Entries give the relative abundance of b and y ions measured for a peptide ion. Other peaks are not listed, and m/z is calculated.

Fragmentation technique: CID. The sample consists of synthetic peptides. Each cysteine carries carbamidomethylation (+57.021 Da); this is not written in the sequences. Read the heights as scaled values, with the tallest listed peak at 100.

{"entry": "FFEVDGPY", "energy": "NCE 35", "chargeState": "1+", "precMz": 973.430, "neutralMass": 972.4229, "mass_to_charge": [279.134, 295.144, 336.155, 424.187, 451.182, 523.255, 550.251, 638.282, 679.293, 695.304, 792.356, 826.362], "y": [10, 15, 14, 45, 23, 40, 49, 100, 36, 78, 53, 6], "annotation": ["y2", "b2", "y3", "b3", "y4", "b4", "y5", "b5", "y6", "b6", "b7", "y7"]}

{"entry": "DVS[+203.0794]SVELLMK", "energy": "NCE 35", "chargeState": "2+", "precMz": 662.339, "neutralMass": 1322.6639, "mass_to_charge": [215.103, 278.153, 317.186, 366.720, 391.237, 410.236, 504.321, 505.214, 555.292, 592.246, 604.826, 633.364, 691.314, 732.432, 819.464, 820.357, 933.441, 1046.525, 1109.576, 1177.566], "y": [58, 44, 1, 2, 24, 23, 43, 18, 40, 10, 3, 100, 5, 32, 49, 19, 1, 6, 50, 23], "annotation": ["b2", "y2", "y5(2+)", "y6(2+)", "y3", "y7(2+)", "y4", "b3", "y8(2+)", "b4", "y9(2+)", "y5", "b5", "y6", "y7", "b6", "b7", "b8", "y8", "b9"]}

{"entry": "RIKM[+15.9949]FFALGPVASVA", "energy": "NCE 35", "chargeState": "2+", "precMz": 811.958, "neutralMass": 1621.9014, "mass_to_charge": [270.192, 347.193, 398.287, 455.752, 512.294, 540.805, 543.314, 545.323, 589.331, 600.335, 638.865, 674.384, 677.365, 692.391, 713.419, 717.900, 733.907, 767.434, 784.456, 839.460, 910.497, 931.525, 1023.581, 1078.593, 1080.602, 1177.655, 1225.629, 1276.724, 1347.761, 1353.724, 1434.793], "y": [6, 1, 6, 3, 6, 7, 18, 7, 12, 29, 53, 51, 10, 10, 21, 84, 1, 97, 13, 25, 43, 6, 100, 18, 44, 4, 1, 13, 6, 1, 1], "annotation": ["b2", "y4", "b3", "b7(2+)", "b8(2+)", "b9(2+)", "y6", "b4", "b10(2+)", "y7", "b11(2+)", "b12(2+)", "y13(2+)", "b5", "y8", "b13(2+)", "y14(2+)", "b14(2+)", "y9", "b6", "b7", "y10", "b8", "y11", "b9", "b10", "y12", "b11", "b12", "y13", "b13"]}

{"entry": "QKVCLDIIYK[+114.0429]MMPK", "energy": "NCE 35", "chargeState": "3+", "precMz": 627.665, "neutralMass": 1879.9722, "mass_to_charge": [244.166, 257.161, 258.634, 315.176, 356.229, 372.689, 375.206, 429.231, 456.228, 485.773, 506.247, 512.770, 516.260, 567.305, 569.312, 683.367, 688.374, 744.371, 748.384, 753.894, 763.382, 812.917, 819.414, 857.455, 867.941, 876.964, 911.448, 970.539, 1024.532, 1133.602, 1137.616], "y": [72, 2, 2, 4, 29, 6, 62, 15, 87, 21, 61, 40, 9, 12, 60, 9, 24, 31, 43, 17, 15, 38, 83, 22, 6, 7, 100, 8, 20, 5, 3], "annotation": ["y2", "b2", "b4(2+)", "b5(2+)", "b3", "b6(2+)", "y3", "b7(2+)", "y6(2+)", "b8(2+)", "y4", "y7(2+)", "b4", "b9(2+)", "y8(2+)", "y10(2+)", "b10(2+)", "b6", "y5", "b11(2+)", "y11(2+)", "y12(2+)", "b12(2+)", "b7", "b13(2+)", "y13(2+)", "y6", "b8", "y7", "b9", "y8"]}

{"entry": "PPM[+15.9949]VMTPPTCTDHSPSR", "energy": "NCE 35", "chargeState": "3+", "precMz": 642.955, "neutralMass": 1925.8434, "mass_to_charge": [292.151, 342.148, 359.204, 400.188, 441.217, 446.236, 480.204, 572.257, 579.254, 583.295, 627.780, 673.305, 678.304, 698.322, 741.315, 743.824, 770.358, 784.831, 793.359, 799.369, 867.410, 876.873, 959.400, 968.458, 1060.448, 1157.500, 1344.563], "y": [16, 11, 21, 16, 11, 42, 16, 21, 16, 42, 100, 37, 26, 16, 21, 21, 11, 21, 21, 26, 16, 5, 16, 5, 11, 11, 11], "annotation": ["y5(2+)", "b3", "y3", "y7(2+)", "b4", "y4", "y8(2+)", "b5", "y10(2+)", "y5", "y11(2+)", "b6", "y12(2+)", "y6", "b13(2+)", "y13(2+)", "b7", "b14(2+)", "y14(2+)", "y7", "b8", "b16(2+)", "y8", "b9", "y9", "y10", "b12"]}

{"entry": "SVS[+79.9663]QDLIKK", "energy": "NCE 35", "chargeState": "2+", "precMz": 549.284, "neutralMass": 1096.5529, "mass_to_charge": [187.108, 275.208, 354.106, 372.734, 388.292, 456.234, 482.165, 501.376, 505.768, 597.192, 616.403, 710.276, 744.461, 823.360, 911.460, 951.455], "y": [9, 11, 8, 3, 8, 100, 13, 52, 5, 4, 12, 1, 27, 5, 15, 4], "annotation": ["b2", "y2", "b3", "y6(2+)", "y3", "y7(2+)", "b4", "y4", "y8(2+)", "b5", "y5", "b6", "y6", "b7", "y7", "b8"]}